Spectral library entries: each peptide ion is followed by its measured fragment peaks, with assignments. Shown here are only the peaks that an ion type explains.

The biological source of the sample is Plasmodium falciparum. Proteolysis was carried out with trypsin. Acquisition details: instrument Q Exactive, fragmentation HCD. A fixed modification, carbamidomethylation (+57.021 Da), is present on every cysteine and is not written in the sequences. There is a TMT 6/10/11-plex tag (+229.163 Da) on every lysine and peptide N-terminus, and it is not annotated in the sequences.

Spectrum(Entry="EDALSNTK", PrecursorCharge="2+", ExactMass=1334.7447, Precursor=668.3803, ions={230.170: (999, "intact tag"), 331.218: (153, "a1"), 359.213: (184, "b1"), 376.276: (246, "y1"), 459.313: (25, "y2-H2O"), 474.240: (670, "b2"), 477.324: (134, "y2"), 517.283: (73, "a3"), 545.277: (352, "b3"), 574.340: (30, "y3-NH3"), 591.367: (100, "y3"), 630.366: (95, "a4"), 658.361: (217, "b4"), 659.374: (35, "parent-H2O 2+"), 659.866: (33, "parent-NH3 2+"), 678.399: (211, "y4"), 717.400: (41, "a5"), 727.381: (32, "b5-H2O"), 745.394: (93, "b5"), 791.483: (83, "y5"), 831.440: (32, "a6"), 841.424: (26, "b6-H2O"), 859.436: (95, "b6"), 862.520: (142, "y6"), 932.488: (24, "a7"), 960.482: (32, "b7"), 977.550: (60, "y7")})
ID confidence: very strong

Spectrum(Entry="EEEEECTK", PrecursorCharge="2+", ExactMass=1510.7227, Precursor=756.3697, ions={133.043: (24, "C(cam) immonium"), 230.170: (999, "intact tag"), 241.082: (37, "internal-EE-H2O"), 259.093: (44, "internal-EE"), 331.218: (185, "a1"), 359.213: (258, "b1"), 376.276: (278, "y1"), 388.136: (15, "internal-EEE"), 459.314: (21, "y2-H2O"), 460.260: (98, "a2"), 477.324: (141, "y2"), 488.256: (218, "b2"), 589.304: (86, "a3"), 617.298: (214, "b3"), 637.354: (199, "y3"), 718.346: (86, "a4"), 746.341: (217, "b4"), 747.367: (55, "parent-H2O 2+"), 748.386: (23, "y4-H2O"), 766.397: (111, "y4"), 847.389: (105, "a5"), 857.374: (14, "b5-H2O"), 875.383: (200, "b5"), 895.440: (86, "y5"), 1006.469: (25, "y6-H2O"), 1007.419: (83, "a6"), 1024.482: (86, "y6"), 1035.414: (92, "b6"), 1108.464: (36, "a7"), 1136.463: (32, "b7"), 1153.528: (63, "y7")})
ID confidence: very strong